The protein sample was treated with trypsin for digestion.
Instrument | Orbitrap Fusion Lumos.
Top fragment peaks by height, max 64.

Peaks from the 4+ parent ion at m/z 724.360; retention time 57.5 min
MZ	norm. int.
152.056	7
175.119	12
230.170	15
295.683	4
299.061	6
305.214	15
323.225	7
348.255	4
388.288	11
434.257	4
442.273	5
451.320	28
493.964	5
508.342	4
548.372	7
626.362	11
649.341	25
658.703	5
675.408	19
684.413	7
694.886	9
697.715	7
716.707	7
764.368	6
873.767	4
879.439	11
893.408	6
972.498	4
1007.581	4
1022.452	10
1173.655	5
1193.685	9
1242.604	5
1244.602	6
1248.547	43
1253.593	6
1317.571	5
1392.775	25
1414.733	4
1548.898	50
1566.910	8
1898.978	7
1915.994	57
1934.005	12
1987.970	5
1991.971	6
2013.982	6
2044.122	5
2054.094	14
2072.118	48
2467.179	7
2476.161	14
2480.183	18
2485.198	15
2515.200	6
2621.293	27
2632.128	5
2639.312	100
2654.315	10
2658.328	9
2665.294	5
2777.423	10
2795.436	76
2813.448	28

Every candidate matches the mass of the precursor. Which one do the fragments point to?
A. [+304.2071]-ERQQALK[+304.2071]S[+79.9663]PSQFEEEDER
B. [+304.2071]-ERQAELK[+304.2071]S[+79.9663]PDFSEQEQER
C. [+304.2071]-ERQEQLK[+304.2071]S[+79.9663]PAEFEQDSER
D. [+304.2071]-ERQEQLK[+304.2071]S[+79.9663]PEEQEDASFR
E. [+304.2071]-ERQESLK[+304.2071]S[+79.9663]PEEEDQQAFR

[+304.2071]-ERQESLK[+304.2071]S[+79.9663]PEEEDQQAFR, candidate E. Count of matched b and y ions: 3 for A, 3 for B, 3 for C, 3 for D and 9 for E.

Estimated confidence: 90%
Competing matches: [+304.2071]-ERQES[+79.9663]LK[+304.2071]SPEEEDQQAFR [5%]
Fragment matches, assuming the first:
y1	175.12
y5	649.34
y6	764.37
y7	893.41
y8	1022.45
y10	1248.55
b1	434.26
b2²⁺	295.68
b7³⁺	493.96
y11-H3PO4	1317.57
b8-H3PO4	1548.90
b15-H2O²⁺	1242.60
whole tag	305.21